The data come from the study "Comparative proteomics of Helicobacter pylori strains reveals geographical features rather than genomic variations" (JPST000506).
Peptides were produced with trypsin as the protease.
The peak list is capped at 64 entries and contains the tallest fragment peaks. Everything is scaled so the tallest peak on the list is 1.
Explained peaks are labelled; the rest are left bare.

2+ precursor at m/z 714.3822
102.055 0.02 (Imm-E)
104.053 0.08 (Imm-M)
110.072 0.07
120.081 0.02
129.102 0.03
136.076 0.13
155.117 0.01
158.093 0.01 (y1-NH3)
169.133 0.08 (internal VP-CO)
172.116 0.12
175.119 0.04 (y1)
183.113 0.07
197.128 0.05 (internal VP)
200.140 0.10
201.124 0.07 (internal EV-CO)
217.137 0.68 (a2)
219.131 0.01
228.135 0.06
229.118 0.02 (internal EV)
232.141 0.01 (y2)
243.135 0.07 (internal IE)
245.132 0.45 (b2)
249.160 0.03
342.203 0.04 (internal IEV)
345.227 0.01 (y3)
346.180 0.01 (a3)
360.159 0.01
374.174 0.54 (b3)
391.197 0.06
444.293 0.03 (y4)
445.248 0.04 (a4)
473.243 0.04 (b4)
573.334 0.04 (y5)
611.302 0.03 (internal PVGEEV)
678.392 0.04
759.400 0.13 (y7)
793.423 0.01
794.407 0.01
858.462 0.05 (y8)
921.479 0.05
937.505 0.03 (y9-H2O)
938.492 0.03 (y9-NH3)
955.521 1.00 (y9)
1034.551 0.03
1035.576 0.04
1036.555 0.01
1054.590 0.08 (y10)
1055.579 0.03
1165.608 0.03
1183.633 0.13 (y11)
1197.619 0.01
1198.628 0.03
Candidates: {"MIEVPVGEEVLGR": 0.99}
Explained intensity: 79%
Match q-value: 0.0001
Organism: Helicobacter pylori
Precursor neutral mass: 1426.750 Da
Residues the ladder does not order: M1-I2, G7-E8